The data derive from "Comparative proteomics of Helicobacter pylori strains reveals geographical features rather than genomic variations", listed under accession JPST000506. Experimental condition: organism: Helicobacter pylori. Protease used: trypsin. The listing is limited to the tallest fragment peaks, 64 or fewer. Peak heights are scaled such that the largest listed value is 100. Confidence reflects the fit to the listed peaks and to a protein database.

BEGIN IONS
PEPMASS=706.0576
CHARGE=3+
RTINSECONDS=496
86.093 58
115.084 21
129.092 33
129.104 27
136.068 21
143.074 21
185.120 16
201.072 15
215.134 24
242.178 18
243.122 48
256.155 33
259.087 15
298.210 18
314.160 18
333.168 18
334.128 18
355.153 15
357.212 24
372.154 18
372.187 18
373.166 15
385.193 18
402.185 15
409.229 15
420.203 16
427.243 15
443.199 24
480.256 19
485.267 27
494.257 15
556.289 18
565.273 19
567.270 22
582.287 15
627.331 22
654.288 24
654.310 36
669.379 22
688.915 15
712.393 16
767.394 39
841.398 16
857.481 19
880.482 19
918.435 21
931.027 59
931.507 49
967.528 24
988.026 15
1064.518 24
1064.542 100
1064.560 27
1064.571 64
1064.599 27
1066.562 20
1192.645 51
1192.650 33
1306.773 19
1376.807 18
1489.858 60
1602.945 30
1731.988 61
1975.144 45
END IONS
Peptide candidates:
1. AALEEILALKPSLLSFSADK	tentative
2. AALEEILALKPSLISFSADK	tentative
Measured neutral mass: 2115.151 Da
Annotated peaks, assuming the first: 420.203 (y4); 567.270 (y5); 654.310 (y6); 767.394 (y7); 880.482 (y8); 967.528 (y9); 1064.560 (y10); 1192.650 (y11); 1489.858 (y14); 1602.945 (y15); 1731.988 (y16); 931.027 (y17++); 627.331 (b6); 857.481 (y16-H2O++); 298.210 (internal-ILA); 86.093 (immonium L/I)